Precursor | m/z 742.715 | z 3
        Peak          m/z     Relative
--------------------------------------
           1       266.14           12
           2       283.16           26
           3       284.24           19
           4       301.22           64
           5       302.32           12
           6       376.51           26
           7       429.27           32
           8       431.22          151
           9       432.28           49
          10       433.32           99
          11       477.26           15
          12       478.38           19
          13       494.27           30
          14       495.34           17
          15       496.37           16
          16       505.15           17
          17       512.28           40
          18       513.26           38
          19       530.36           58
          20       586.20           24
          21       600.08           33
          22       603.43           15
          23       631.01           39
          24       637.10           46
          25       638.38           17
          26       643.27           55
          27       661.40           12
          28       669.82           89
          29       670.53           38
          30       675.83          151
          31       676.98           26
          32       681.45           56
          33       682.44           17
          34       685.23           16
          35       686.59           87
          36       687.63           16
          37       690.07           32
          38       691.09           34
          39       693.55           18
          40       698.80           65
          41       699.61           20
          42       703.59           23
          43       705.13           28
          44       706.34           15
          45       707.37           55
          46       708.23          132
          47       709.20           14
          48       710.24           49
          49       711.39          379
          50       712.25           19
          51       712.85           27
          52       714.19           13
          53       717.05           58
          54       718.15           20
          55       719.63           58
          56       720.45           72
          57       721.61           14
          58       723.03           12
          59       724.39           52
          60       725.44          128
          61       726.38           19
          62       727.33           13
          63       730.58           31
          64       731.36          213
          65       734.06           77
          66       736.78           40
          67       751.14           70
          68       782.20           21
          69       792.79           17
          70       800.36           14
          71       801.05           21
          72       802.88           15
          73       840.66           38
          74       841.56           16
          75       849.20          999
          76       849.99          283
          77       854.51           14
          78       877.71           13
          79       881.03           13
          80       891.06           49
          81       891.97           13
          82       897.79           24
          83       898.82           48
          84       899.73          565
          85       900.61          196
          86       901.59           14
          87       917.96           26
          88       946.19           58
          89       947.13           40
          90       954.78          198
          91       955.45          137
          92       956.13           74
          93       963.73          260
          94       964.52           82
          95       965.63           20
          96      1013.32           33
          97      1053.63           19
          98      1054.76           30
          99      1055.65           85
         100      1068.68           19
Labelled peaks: 955.45 y6; 686.59 y10^2; 849.20 y13^2; 899.73 y14^2; 963.73 y15^2; 675.83 y16^3; 301.22 b3; 429.27 b4; 530.36 b5; 954.78 y15-H2O^2; 283.16 b3-H2O; 512.28 b5-H2O; 708.23 b7-H2O; 709.20 b7-H2O 13C
Candidate sequences: {"NSVQTPVENSTNSQHQVK(tmt)": 0.99}
Modifications: a TMT 6/10/11-plex tag on K18
Theoretical neutral mass: 2225.1239 Da
Share of listed intensity explained: 41%
Species: Homo sapiens
Precursor neutral mass: 2225.123 Da

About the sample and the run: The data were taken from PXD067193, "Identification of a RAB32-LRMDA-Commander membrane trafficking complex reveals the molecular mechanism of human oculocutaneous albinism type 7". Origin (species): Homo sapiens. Experimental condition: material: GFP-trap pulldown from cultured cells; treatment: GFP-trap pull-down; method: TMT 10plex, high-pH fractionated, SPS-MS3, Proteome Discoverer result file. Peptides were produced with trypsin as the protease. The fragmentation method was CID. Fragment masses are of low resolution, good to about 0.5 m/z.